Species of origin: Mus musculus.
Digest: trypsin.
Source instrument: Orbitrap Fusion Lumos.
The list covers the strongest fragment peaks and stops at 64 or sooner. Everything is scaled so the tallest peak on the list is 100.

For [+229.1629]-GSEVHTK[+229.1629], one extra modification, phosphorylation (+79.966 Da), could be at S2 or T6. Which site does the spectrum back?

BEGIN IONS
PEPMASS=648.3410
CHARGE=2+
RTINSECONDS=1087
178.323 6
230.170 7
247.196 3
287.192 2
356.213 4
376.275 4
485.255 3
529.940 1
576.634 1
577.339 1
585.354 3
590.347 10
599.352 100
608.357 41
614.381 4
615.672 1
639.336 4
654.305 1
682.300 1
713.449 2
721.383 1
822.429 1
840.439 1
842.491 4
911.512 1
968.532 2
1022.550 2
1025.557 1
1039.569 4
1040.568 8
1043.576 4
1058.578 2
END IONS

S2 is the site: [+229.1629]-GS[+79.9663]EVHTK[+229.1629]. The signal assigned to y3 at 614.381, y4 at 713.449 and y5 at 842.491 is compatible with S2 and not with T6.

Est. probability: 99%
Assigned peaks: 376.275 [y1], 614.381 [y3], 713.449 [y4], 842.491 [y5], 287.192 [b1], 682.300 [b4], 911.512 [y6-98], 356.213 [b2-98], 485.255 [b3-98], 721.383 [b5-98], 822.429 [b6-98], 654.305 [a4], 599.352 [precursor-98^2], 639.336 [precursor-18^2], 230.170 [intact tag]